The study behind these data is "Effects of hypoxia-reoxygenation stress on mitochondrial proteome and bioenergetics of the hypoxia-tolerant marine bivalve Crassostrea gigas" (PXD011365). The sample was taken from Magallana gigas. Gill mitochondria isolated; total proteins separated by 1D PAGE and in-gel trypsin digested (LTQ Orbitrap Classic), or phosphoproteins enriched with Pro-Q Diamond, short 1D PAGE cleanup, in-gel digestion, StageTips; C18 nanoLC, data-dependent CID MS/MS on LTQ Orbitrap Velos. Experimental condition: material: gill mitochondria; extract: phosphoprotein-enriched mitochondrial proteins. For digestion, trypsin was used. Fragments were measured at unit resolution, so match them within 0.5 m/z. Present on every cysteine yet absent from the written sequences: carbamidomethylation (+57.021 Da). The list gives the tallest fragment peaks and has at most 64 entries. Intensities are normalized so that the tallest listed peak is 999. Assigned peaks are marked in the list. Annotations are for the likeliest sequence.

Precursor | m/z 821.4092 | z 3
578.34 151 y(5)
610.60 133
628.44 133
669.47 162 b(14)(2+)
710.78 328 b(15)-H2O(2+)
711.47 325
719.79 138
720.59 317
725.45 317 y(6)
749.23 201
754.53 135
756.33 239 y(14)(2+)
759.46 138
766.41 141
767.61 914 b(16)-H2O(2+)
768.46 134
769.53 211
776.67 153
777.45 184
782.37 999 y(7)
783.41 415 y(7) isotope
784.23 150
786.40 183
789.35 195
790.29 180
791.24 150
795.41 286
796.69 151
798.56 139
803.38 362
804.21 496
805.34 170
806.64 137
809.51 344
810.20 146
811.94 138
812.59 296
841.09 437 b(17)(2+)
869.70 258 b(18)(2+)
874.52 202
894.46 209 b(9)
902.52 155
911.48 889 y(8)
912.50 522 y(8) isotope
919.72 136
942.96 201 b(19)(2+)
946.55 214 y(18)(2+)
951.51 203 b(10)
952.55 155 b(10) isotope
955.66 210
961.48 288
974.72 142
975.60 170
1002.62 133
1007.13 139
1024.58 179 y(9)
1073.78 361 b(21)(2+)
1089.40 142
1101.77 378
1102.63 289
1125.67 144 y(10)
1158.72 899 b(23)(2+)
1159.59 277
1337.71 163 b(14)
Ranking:
1) ISPTDGPPEGGTEVTIEGFNFGIK | 90%
Mods: none
Elemental formula: C110H168N26O38
Calculated monoisotopic mass: 2461.2013 Da
Precursor mass error: +1.8 ppm
Backbone bonds with an ion: 11 of 23
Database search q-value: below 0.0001
Measured neutral mass: 2461.206 Da